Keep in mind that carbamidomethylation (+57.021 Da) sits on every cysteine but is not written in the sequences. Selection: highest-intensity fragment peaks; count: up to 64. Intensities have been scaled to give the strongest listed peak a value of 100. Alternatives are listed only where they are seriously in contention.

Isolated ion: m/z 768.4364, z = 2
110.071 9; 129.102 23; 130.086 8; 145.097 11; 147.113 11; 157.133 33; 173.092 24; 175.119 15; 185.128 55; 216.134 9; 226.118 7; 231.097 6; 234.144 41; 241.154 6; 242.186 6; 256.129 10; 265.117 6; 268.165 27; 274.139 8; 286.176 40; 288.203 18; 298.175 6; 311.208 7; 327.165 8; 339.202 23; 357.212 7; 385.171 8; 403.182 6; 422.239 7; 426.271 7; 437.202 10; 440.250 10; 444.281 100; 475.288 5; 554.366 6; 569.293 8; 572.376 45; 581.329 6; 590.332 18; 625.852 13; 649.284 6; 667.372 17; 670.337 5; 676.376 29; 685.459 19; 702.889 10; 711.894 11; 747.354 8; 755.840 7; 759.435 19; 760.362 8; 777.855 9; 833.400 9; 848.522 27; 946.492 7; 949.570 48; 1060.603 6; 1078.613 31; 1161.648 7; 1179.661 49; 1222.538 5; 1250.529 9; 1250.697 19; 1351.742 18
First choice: LATATETYIKPISK (99%)
Formula: C70H118N16O22
Precursor error: -1.6 ppm
Intensity explained: 86%
Source protein: Unconventional myosin-Va (Myo5a, Q99104)
Protein positions: 380-393
Species: Mus musculus
Neutral mass: 1534.858 Da
Residues whose order the peaks leave open: P11-I12
Labelled peaks: y1 = 147.113, y2 = 234.144, y4 = 444.281, y5 = 572.376, y6 = 685.459, y7 = 848.522, y8 = 949.570, y8++ = 475.288, y9 = 1078.613, y10 = 1179.661, y10++ = 590.332, y11 = 1250.697, y11++ = 625.852, y12 = 1351.742, y12++ = 676.376, y13++ = 711.894, b2 = 185.128, b3 = 286.176, b4 = 357.212, y1-H2O = 129.102, y1-NH3 = 130.086, y2-H2O = 216.134, y4-H2O = 426.271, y5-H2O = 554.366, y9-H2O = 1060.603, y10-H2O = 1161.648, y10-H2O++ = 581.329, y12-H2O++ = 667.372, y13-H2O++ = 702.889, b3-H2O = 268.165, b4-H2O = 339.202, b5-H2O = 440.250, b6-H2O = 569.293, b7-H2O = 670.337, b8-H2O = 833.400, b9-H2O = 946.492, a2 = 157.133, prec-H2O++ = 759.435, internal AT-CO = 145.097, internal AT = 173.092, internal TE = 231.097, internal IK = 242.186, internal TAT-H2O = 256.129, internal TY = 265.117, internal TAT = 274.139, internal PIS = 298.175, internal TATE = 403.182

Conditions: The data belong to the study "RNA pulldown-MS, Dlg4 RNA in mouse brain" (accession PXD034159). Species of origin: Mus musculus. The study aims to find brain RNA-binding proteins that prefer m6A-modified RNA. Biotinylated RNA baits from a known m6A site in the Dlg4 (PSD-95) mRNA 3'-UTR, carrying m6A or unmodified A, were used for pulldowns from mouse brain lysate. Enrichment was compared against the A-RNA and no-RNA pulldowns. Sample conditions: material: brain lysate; extract: RNA pulldown eluate (biotin elution). Digestion enzyme: trypsin. MS used: Q Exactive HF.